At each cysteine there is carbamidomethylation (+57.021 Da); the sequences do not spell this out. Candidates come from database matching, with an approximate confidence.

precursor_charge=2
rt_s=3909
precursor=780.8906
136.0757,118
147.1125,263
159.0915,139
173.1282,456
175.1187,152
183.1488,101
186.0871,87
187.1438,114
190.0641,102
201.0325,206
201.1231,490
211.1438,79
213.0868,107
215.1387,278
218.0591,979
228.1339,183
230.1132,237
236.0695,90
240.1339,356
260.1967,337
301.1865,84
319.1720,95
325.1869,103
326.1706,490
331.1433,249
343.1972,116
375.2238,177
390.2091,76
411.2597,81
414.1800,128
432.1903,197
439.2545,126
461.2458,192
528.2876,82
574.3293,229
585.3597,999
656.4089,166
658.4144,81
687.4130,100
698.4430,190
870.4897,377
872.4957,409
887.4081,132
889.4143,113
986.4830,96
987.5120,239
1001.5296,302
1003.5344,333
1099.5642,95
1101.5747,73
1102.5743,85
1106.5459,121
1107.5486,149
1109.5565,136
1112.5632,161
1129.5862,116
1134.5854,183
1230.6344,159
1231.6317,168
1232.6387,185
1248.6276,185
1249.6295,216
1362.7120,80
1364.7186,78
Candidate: GCLTQMGDIPLDIK
Conf.: near certain, 99%
Modified residues: only the fixed ones | Monoisotopic mass: 1559.7688 Da | Matched intensity: 45% | Backbone bonds with an ion: 10 of 13 | From protein: Chorismate synthase (aroC, P12008) | Location: 155-168 | Taxon: Escherichia coli | Precursor neutral mass: 1559.767 Da | Residues the ladder does not order: G1-C2, G7-D8, P10-L11
Assignments:
- 147.1125: y1
- 190.0641: a2
- 218.0591: b2
- 260.1967: y2
- 325.1869: int. LTQ-H2O
- 326.1706: int. DIP
- 331.1433: b3
- 343.1972: int. LTQ
- 375.2238: y3
- 414.1800: b4-H2O
- 432.1903: b4
- 439.2545: int. DIPL
- 585.3597: y5
- 698.4430: y6
- 870.4897: y8
- 1001.5296: y9
- 1112.5632: y10-NH3
- 1129.5862: y10
- 1230.6344: y11
- 1231.6317: y11 iso1
- 1232.6387: y11 iso2

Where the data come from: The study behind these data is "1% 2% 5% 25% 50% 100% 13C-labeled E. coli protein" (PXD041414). Species of origin: Escherichia coli. Recorded for this sample: material: cells; medium: M9 minimal medium with glucose; extract: TCA-acetone protein extract, FASP tryptic digest; treatment: 13C-glucose labelling; dose: 5% 13C atom abundance. The peptides result from digestion with trypsin. Acquisition details: instrument Orbitrap Fusion, fragmentation HCD.